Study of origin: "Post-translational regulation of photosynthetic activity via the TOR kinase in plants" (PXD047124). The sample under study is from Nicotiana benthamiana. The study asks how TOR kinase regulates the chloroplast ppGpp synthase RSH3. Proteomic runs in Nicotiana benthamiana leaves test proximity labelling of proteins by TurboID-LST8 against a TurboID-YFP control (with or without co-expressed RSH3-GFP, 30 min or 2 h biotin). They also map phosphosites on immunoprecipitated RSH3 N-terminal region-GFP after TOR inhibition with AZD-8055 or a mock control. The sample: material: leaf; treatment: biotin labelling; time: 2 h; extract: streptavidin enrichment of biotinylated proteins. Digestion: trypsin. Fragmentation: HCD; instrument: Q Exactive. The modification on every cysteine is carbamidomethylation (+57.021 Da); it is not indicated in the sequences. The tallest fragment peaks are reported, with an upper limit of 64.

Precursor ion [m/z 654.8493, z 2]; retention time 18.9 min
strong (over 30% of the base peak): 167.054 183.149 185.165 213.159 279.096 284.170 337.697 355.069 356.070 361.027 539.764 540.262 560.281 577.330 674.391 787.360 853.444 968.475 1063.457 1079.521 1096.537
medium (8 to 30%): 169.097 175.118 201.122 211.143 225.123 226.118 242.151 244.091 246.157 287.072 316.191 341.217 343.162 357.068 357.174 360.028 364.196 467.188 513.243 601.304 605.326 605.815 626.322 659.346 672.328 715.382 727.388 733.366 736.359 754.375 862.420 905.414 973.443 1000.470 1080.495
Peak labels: y2 +HK = 284.170; y4 +ND = 513.243; y5 +L = 626.322; y6 +Q = 754.375; y7 +V = 853.444; y8 +D = 968.475; y9 +Q = 1096.537; b2 +VL = 213.159; b3 +Q = 341.217; y6-H2O = 736.359; y9-NH3 = 1079.521; y9-H2O++ = 539.764; y9-NH3++ = 540.262; a2 = 185.165; internal-QDV = 343.162; internal-LQD = 357.174
Likeliest peptide: VLQDVQLNDHK (prob. 99%)
Elemental formula: C56H93N17O19
Intensity explained: 33%
Backbone bonds with an ion: 7 of 10
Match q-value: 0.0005
Precursor neutral mass: 1307.684 Da